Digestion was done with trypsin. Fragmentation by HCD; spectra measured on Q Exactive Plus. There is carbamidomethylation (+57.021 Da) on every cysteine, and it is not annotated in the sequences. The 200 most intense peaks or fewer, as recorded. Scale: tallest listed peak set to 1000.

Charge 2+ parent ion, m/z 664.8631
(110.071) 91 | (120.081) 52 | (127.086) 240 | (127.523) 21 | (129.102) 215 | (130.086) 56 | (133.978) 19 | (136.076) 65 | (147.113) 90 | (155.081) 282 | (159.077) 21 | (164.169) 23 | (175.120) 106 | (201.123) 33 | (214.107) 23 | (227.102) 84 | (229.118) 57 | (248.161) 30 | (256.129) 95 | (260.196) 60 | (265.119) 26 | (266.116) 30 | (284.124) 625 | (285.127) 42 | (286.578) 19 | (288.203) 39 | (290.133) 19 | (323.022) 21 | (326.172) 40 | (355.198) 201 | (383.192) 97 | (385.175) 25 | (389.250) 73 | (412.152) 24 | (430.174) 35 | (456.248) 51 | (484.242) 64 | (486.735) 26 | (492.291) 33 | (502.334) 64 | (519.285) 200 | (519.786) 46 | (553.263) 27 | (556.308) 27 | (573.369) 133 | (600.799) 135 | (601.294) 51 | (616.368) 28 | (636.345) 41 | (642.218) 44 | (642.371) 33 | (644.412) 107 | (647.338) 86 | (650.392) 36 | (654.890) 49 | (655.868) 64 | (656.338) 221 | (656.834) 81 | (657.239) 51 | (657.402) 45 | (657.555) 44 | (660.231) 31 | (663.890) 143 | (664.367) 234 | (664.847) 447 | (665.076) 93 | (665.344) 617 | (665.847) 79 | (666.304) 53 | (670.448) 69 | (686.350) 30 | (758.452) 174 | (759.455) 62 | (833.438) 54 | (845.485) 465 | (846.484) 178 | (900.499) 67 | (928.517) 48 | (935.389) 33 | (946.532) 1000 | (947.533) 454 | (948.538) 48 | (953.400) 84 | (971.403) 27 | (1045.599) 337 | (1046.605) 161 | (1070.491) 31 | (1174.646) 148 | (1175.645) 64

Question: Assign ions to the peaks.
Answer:
mz,ion
127.086,a2
155.081,b2
175.120,y1
201.123,internal VT
227.102,internal PE
229.118,internal EV
256.129,a3
266.116,b3-H2O
284.124,b3
285.127,b3 13C
288.203,y2
326.172,internal PEV
355.198,a4
383.192,b4
389.250,y3
456.248,a5
484.242,b5
502.334,y4
553.263,b6-H2O
573.369,y5
636.345,y12++
644.412,y6
758.452,y7
759.455,y7 13C
845.485,y8
846.484,y8 13C
928.517,y9-H2O
946.532,y9
947.533,y9 13C
948.538,y9 13C2
1045.599,y10
1046.605,y10 13C
1174.646,y11
1175.645,y11 13C

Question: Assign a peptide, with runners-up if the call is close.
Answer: GPEVTSNAALTLR (prob. 99%)

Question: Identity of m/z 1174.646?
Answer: That's y11 at m/z 1174.646, in other words the last 11 residues (EVTSNAALTLR), charge 1+.